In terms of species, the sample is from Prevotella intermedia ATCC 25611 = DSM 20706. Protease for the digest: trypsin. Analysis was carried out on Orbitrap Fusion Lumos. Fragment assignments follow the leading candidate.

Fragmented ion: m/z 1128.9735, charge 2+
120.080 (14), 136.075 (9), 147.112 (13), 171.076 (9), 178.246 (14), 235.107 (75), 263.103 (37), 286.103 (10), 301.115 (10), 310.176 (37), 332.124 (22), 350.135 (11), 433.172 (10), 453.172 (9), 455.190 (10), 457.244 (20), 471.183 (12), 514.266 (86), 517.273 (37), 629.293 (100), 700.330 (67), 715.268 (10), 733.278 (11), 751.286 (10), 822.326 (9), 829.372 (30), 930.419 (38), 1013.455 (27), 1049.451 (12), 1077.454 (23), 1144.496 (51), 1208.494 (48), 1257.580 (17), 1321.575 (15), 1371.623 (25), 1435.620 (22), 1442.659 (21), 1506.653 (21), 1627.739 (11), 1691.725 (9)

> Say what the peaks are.
y1 +K	147.112
y2 +Y	310.176
y3 +F	457.244
y4 +G	514.266
y5 +N[Deamidated]	629.293
y6 +A	700.330
y7 +E	829.372
y8 +T	930.419
y9 +M[Oxidation]	1077.454
y10 +M	1208.494
y11 +I	1321.575
y12 +N	1435.620
y13 +A	1506.653
y16 +GGA	1691.725
b2 +DF	263.103
b3 +S	350.135
b8	751.286
b9 +A	822.326
b11 +NI	1049.451
y9-CH4SO	1013.455
y10-CH4SO	1144.496
y11-CH4SO	1257.580
y12-CH4SO	1371.623
y13-CH4SO	1442.659
y16-CH4SO	1627.739
b3-H2O	332.124
b4-H2O	433.172
b8-H2O	733.278
a2	235.107
internal DGGA	301.115
imm(F)	120.080
imm(Y)	136.075

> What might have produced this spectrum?
DFSTDGGAANIMM[Oxidation]TEAN[Deamidated]GFYK (confidence 0.98)

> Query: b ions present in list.
b2, b3, b8, b9 and b11.